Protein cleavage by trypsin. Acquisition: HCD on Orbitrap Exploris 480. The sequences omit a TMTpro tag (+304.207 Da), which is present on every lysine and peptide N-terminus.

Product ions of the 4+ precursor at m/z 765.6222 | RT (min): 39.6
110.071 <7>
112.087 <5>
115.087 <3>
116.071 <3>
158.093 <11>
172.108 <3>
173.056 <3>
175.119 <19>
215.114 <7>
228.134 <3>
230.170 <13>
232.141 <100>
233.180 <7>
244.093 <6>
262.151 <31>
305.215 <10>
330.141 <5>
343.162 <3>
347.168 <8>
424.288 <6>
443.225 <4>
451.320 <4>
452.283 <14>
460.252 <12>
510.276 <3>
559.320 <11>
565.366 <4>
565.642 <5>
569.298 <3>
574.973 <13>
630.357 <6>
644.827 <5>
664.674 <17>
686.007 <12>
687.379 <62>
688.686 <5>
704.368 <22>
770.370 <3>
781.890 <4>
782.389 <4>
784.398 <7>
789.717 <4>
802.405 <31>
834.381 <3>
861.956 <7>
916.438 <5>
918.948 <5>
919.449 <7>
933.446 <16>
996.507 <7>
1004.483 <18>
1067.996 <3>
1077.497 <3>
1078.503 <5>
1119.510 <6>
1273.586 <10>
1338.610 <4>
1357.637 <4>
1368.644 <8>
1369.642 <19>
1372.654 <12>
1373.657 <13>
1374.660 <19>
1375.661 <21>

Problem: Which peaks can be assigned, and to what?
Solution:
175.119,y1+ +R
232.141,y2+ +G
347.168,y3+ +D
460.252,y4+ +L
559.320,y5+ +V
630.357,y6+ +A
687.379,y7+ +G
802.405,y8+ +D
933.446,y9+ +M
1004.483,y10+ +A
1119.510,y11+ +D
452.283,b1+ +F
704.368,b3+ +HD
861.956,b9++
574.973,b9+++
686.007,b12+++ +AM[Oxidation]D
158.093,y1-NH3+
215.114,y2-NH3+
330.141,y3-NH3+
443.225,y4-NH3+
784.398,y8-H2O+
1273.586,y13-CH4SO+
424.288,a1+
173.056,int DG
228.134,int GAV
244.093,int DGA
343.162,int DGAV
110.071,immonium H
112.087,immonium R-NH3
305.215,whole tag

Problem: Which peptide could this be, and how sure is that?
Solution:
- FHDKRDAEDAM[Oxidation]DAMDGAVLDGR	confident

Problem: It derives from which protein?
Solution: Serine/arginine-rich splicing factor 2 (SRSF2, Q01130), residues 62 to 83.

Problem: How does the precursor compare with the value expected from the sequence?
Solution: The expected m/z is 765.6256, making the error -4.5 ppm.

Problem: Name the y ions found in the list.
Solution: y1, y2, y3, y4, y5, y6, y7, y8, y9, y10 and y11.